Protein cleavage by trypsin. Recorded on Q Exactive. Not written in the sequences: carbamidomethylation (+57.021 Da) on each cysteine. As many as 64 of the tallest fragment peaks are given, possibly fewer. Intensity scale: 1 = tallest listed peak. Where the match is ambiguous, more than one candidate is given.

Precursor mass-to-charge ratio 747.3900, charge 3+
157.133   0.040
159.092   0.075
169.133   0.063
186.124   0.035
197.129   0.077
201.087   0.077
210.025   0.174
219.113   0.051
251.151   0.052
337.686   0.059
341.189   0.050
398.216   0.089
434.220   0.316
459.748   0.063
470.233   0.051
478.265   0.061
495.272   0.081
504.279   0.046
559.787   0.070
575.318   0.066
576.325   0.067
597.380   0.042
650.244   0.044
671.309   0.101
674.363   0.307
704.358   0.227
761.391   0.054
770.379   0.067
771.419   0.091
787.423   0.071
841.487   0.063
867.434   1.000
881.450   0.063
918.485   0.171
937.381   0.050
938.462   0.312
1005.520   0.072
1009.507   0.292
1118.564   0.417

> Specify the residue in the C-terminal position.
The residue is lysine (K).

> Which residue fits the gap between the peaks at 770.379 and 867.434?
The peaks are 97.055 apart, matching proline (P) with residue mass 97.053.

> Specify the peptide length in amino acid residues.
21 residues.

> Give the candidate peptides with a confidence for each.
(ac)-ASTIKEVFAEIAAPVENSHGK
Chance of being right: 99%
Alternatives: none in contention

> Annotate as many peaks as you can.
y8 (867.43), b10 (1118.56), y8 2+ (434.22), y9 (938.46), y10 (1009.51), b8 (918.49), y6 (671.31), b7 (771.42), b9 2+ (495.27), b2 (201.09), internal PV (197.13), b10 2+ (559.79), y7 (770.38), internal PV-CO (169.13), b8 2+ (459.75), internal FA (219.11), y3 (341.19), internal KEVF (504.28), y2-H2O (186.12)

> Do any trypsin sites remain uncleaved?
1, located after K5.

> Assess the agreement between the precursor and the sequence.
The theoretical value, m/z 747.3901, yields a relative error of -0.1 ppm.

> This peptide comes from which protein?
L-lactate dehydrogenase (ldh-1, Q27888), residues 2 to 22.